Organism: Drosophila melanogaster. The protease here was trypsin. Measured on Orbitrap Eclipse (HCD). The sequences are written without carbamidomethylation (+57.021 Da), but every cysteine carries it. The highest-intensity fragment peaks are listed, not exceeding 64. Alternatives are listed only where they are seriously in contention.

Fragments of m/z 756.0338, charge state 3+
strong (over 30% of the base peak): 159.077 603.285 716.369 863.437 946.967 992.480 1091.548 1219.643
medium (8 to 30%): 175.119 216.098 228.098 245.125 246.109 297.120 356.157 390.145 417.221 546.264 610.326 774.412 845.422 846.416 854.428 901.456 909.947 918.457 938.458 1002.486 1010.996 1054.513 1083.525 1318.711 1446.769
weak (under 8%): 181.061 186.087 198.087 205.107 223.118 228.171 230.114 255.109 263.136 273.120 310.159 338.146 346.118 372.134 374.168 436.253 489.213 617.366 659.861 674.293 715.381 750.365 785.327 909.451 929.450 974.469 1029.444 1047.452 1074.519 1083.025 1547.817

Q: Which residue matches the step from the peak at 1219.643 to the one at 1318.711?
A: Spacing 99.068 -> valine (V), residue mass 99.068.

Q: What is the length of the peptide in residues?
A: It contains 20 residues.

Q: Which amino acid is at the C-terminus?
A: Arginine (R).

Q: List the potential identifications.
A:
#1 TGSQGQCTQVKVEFLGEQNR (99%)

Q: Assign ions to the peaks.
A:
175.119	y1
417.221	y3
546.264	y4
603.285	y5
716.369	y6
863.437	y7
992.480	y8
1091.548	y9
1219.643	y10
610.326	y10(2+)
1318.711	y11
659.861	y11(2+)
1446.769	y12
1547.817	y13
774.412	y13(2+)
854.428	y14(2+)
918.457	y15(2+)
946.967	y16(2+)
1010.996	y17(2+)
1054.513	y18(2+)
1083.025	y19(2+)
159.077	b2
246.109	b3
374.168	b4
1047.452	b10
845.422	y7-H2O
846.416	y7-NH3
974.469	y8-H2O
1074.519	y9-NH3
715.381	y12-NH3(2+)
909.451	y15-H2O(2+)
909.947	y15-NH3(2+)
938.458	y16-NH3(2+)
1002.486	y17-NH3(2+)
228.098	b3-H2O
356.157	b4-H2O
1029.444	b10-H2O
750.365	parent-NH3(3+)
186.087	QG internal
198.087	SQ-H2O internal
216.098	SQ internal
228.171	VK internal
230.114	TQ internal
255.109	GSQ-H2O internal
273.120	GSQ internal
346.118	GQC internal
372.134	QCT-H2O internal
390.145	QCT internal
489.213	CTQV internal
1083.525	y19(2+) 13C

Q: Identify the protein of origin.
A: Small ribosomal subunit protein eS28 (RpS28b, Q9W334), residues 17 to 36.